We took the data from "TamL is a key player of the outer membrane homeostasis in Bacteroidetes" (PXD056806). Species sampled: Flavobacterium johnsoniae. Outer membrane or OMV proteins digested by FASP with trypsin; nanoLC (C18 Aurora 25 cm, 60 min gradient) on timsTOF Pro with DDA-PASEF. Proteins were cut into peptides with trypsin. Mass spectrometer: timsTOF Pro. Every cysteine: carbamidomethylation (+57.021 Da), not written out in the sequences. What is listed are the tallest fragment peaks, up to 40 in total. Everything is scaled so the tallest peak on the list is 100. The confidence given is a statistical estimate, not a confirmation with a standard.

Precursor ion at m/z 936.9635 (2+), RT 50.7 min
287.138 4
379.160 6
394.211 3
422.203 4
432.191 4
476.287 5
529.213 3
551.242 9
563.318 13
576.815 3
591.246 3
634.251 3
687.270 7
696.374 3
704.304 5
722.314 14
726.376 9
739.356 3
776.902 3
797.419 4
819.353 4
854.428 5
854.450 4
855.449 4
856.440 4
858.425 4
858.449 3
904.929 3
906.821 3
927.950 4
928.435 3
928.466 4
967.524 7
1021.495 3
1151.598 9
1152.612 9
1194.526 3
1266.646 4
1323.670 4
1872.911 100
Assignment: ASYGATGNPSIGAYSTLSR
Chance of being right: 0.99
Close rivals: n/a
PTMs: none
Calculated monoisotopic mass: 1871.9014 Da
Precursor mass error: +5.9 ppm
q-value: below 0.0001
Neutral mass: 1871.912 Da
Stretches of unproven order: A1-G4, A5-T6, G7-N8, T16-R19
Ion assignments: 476.287: y4; 563.318: y5; 726.376: y6; 797.419: y7; 854.428: y8; 967.524: y9; 1151.598: y11; 379.160: b4; 551.242: b6; 722.314: b8; 819.353: b9; 739.356: y15-NH3++; 432.191: b5-H2O; 704.304: b8-H2O; 927.950: prec-H2O++; 928.435: prec-NH3++; 1872.911: prec